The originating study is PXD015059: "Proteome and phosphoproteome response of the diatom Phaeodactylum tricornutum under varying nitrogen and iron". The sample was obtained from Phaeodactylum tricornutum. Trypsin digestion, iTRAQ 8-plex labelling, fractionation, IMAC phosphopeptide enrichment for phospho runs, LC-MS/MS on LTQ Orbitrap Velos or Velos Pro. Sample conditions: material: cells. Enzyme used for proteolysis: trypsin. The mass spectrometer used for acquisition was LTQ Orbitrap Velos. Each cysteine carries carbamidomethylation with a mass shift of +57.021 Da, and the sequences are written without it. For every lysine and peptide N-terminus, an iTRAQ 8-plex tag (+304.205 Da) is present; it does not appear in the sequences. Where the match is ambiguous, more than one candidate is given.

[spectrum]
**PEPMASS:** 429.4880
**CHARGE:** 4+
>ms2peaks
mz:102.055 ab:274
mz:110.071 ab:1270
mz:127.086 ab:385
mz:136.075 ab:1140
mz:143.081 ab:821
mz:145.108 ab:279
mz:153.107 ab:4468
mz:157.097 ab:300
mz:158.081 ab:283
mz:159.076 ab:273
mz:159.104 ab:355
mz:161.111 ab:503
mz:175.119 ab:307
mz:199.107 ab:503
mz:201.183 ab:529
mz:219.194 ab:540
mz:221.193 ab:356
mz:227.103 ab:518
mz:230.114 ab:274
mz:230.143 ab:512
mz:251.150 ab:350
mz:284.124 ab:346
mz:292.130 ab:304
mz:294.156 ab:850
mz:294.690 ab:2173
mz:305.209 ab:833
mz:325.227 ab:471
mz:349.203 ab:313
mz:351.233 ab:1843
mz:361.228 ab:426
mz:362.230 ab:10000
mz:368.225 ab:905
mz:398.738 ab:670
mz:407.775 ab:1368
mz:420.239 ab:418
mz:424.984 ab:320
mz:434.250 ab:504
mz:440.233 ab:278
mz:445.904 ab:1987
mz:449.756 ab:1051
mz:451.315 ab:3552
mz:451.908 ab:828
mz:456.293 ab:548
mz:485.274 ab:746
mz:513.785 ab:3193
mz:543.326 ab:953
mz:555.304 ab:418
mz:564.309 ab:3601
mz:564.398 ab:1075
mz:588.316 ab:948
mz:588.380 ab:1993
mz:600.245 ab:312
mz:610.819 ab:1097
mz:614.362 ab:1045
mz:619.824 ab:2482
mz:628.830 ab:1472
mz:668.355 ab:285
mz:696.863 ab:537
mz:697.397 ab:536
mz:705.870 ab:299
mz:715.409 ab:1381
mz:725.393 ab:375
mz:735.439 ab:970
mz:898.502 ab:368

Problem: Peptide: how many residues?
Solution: 10 residues in total.

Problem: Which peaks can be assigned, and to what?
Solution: 451.315 y1, 588.380 y2, 294.690 y2^2, 735.439 y3, 368.225 y3^2, 898.502 y4, 449.756 y4^2, 485.274 y5^2, 513.785 y6^2, 564.309 y7^2, 628.830 y8^2, 451.908 y9^3, 362.230 b1, 555.304 y7-18^2, 619.824 y8-18^2, 668.355 y9-18^2, 424.984 precursor-18^4, 159.076 internal TG, 199.107 internal PE-28, 227.103 internal PE, 230.114 internal TGA, 292.130 internal GAY, 102.055 imm E, 110.071 imm H, 136.075 imm Y, 305.209 whole tag

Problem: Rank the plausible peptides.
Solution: GPETGAYFHK
Confidence in the match: very strong

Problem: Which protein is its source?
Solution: HSF-type DNA-binding domain-containing protein (PTTT1_LOCUS46820, A0A8J9TCS2), residues 63 to 72.

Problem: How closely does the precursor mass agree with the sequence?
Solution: Error in ppm: -4.1 (calculated m/z 429.4898).

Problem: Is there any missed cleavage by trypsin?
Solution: None were missed.

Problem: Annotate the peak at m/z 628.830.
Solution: It is y8^2 at m/z 628.830: the last 8 residues (ETGAYFHK), charge 2+.